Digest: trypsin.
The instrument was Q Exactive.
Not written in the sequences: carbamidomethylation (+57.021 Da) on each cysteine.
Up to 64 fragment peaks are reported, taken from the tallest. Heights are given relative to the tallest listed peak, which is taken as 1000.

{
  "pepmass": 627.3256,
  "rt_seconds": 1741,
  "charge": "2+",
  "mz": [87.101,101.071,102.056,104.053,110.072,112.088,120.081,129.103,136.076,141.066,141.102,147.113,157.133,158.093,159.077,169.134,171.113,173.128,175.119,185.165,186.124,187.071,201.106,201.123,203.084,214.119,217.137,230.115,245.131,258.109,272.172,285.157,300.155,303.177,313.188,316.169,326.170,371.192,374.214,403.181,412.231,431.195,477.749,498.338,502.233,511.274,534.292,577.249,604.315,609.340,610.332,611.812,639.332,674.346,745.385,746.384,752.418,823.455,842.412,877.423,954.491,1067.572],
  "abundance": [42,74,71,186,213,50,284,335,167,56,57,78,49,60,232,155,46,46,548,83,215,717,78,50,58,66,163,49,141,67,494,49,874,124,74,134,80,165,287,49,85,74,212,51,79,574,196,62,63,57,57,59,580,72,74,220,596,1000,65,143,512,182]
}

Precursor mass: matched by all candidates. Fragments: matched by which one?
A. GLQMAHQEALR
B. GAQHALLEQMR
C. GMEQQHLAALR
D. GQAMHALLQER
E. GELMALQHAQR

E
The counts of b and y ions that match are 2 for A, 1 for B, 1 for C, 1 for D and 16 for E.

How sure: 99%
Peak annotations: 101.071: imm(Q) | 102.056: imm(E) | 104.053: imm(M) | 110.072: imm(H) | 112.088: imm(R-NH3) | 158.093: y1-NH3 | 159.077: a2 | 175.119: y1 | 187.071: b2 | 203.084: internal MA | 217.137: internal LM-CO | 245.131: internal LM | 300.155: b3 | 303.177: y2 | 313.188: internal ALQ | 316.169: internal LMA | 374.214: y3 | 412.231: y7²⁺ | 431.195: b4 | 477.749: y8²⁺ | 502.233: b5 | 511.274: y4 | 534.292: y9²⁺ | 639.332: y5 | 752.418: y6 | 823.455: y7 | 954.491: y8 | 1067.572: y9